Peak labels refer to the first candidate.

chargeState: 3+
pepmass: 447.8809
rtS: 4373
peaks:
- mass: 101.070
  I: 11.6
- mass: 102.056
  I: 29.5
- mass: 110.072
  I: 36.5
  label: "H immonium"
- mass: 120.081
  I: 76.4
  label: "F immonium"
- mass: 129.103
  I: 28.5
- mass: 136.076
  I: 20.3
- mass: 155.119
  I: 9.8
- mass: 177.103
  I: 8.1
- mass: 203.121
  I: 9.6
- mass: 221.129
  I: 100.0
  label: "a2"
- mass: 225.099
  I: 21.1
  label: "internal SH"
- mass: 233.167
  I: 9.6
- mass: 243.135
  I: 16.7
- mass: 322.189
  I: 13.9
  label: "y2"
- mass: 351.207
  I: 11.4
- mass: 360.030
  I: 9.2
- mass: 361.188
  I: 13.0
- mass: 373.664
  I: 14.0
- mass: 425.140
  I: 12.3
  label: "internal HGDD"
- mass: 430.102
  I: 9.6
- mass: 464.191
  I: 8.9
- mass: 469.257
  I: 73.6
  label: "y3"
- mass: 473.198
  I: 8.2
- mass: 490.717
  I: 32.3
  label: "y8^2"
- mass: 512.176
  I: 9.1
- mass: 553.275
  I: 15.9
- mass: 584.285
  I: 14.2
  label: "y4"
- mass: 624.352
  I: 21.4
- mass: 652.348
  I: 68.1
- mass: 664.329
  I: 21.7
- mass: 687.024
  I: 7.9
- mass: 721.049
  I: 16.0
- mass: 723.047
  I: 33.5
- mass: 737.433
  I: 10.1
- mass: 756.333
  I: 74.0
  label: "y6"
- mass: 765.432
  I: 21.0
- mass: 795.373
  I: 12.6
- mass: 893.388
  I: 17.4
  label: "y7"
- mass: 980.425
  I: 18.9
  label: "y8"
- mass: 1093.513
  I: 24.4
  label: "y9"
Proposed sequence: TFLSHGDDFRF [0.99]
Mods: none | Molecular formula: C62H84N16O18 | Explained intensity: 53% | Protein: Protein FAM83H (FAM83H, Q6ZRV2) | Protein's organism: Homo sapiens | Stretches of unproven order: T1-F2, G6-D7, R10-F11

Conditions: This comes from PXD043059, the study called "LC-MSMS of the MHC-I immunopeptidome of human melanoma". Organism(s): Homo sapiens. The spectra come from peptides that were not subjected to protease digestion. Data were collected on orbitrap.